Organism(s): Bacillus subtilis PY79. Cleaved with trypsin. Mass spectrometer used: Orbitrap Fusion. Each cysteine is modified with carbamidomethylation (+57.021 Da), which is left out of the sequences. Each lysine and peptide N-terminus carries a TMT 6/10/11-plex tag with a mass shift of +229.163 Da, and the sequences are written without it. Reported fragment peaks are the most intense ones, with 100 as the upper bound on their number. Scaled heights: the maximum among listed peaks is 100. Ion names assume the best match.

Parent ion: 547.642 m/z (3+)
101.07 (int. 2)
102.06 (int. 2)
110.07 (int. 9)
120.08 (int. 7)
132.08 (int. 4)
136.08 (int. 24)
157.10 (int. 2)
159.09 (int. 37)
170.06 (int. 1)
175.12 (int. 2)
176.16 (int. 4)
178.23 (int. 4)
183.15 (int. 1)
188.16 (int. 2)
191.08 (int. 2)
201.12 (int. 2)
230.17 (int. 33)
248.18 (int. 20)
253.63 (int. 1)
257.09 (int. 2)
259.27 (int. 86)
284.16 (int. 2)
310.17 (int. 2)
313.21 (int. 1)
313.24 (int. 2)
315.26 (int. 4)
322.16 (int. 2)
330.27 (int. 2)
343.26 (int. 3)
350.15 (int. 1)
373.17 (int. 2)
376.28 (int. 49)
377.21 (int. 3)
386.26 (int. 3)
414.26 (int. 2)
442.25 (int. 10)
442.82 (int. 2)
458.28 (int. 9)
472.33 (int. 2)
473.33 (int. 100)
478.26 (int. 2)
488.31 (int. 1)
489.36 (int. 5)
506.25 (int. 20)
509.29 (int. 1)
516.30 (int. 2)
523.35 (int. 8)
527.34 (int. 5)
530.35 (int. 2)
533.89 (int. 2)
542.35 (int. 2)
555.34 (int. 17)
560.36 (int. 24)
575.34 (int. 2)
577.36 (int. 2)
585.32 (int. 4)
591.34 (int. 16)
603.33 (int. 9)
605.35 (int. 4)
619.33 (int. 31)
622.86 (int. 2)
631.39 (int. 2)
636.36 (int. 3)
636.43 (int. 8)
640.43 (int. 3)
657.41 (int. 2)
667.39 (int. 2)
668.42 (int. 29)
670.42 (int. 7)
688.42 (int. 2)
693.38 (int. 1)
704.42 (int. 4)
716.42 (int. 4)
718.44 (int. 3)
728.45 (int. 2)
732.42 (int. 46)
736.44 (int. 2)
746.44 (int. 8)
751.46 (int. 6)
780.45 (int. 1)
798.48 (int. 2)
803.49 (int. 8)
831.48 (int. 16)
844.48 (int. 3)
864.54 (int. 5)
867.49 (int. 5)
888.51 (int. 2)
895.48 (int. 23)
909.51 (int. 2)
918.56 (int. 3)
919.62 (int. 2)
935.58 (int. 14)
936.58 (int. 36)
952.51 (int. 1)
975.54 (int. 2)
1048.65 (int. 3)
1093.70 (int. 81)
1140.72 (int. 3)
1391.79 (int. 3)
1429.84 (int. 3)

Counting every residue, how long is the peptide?
9 residues long.

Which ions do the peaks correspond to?
y1: 376.28
y2: 473.33
y3: 560.36
y4: 746.44
y5: 909.51
b1: 377.21
b2: 506.25
b3: 619.33
b4: 732.42
b5: 895.48
y3-H2O: 542.35
b2-CH4SO: 442.25
b3-CH4SO: 555.34
b4-CH4SO: 668.42
b5-CH4SO: 831.48
a2: 478.26
a3: 591.34
a4: 704.42
a5: 867.49
YW-CO internal: 322.16
YW internal: 350.15
immonium E: 102.06
immonium Y: 136.08
immonium W: 159.09
cleaved tag: 230.17

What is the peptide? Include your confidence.
M[+15.9949]EILYWSPK
Certainty: 99%

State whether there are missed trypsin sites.
No missed cleavages.

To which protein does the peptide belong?
Putative acetyltransferase YjbC (yjbC, O31601), residues 130 to 138.